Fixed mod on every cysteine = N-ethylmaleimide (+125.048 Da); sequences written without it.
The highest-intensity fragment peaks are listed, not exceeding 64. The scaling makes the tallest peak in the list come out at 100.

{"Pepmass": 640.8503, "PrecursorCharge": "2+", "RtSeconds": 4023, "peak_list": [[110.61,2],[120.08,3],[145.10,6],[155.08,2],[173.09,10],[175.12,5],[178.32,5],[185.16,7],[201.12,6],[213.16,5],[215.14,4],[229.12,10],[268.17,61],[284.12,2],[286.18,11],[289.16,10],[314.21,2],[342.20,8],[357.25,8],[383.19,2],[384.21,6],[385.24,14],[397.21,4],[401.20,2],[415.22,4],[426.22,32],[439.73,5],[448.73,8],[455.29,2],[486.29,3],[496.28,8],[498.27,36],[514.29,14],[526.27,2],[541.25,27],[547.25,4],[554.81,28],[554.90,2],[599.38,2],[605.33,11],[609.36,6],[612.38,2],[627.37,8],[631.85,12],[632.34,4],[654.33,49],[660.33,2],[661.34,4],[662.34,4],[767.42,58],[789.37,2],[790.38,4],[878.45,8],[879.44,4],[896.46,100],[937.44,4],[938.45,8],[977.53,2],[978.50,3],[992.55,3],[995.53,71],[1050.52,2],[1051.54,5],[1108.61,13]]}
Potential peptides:
- ATIVEIIDHNR [firm, 99%]
Intensity explained: 90%
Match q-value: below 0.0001
Observed mass: 1279.686 Da
Termini: one end was not made by the enzyme
Residues whose order the peaks leave open: none
Matched peaks:
- 896.46: y7+
- 995.53: y8+
- 268.17: b3-H2O+
- 767.42: y6+
- 654.33: y5+
- 498.27: y8++
- 426.22: y3+
- 554.81: y9++
- 541.25: y4+
- 385.24: b4+
- 514.29: b5+
- 1108.61: y9+
- 631.85: p-H2O++
- 605.33: y10++
- 286.18: b3+
- 289.16: y2+
- 229.12: VE internal
- 173.09: b2+
- 448.73: y7++
- 878.45: y7-H2O+
- 342.20: IVE internal
- 357.25: a4+
- 496.28: b5-H2O+
- 627.37: b6+
- 185.16: IV-CO internal
- 201.12: VE-CO internal
- 609.36: b6-H2O+
- 384.21: y6++
- 145.10: a2+
- 439.73: y7-H2O++
- 175.12: y1+
- 213.16: IV internal
- 215.14: TI internal
- 632.34: p-NH3++
- 879.44: y7-NH3+
- 992.55: b9+
- 978.50: y8-NH3+
- 486.29: a5+
- 455.29: IVEI internal
- 314.21: TIV internal
- 155.08: b2-H2O+
- 599.38: a6+

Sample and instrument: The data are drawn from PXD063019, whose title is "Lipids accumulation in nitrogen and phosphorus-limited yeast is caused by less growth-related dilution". The study covers Yarrowia lipolytica and Rhodotorula toruloides. The sample: strain: IFO0880; material: cells; method: label-free data-dependent acquisition, Orbitrap Fusion Lumos. The enzyme used for digestion was trypsin. The data were collected using HCD fragmentation.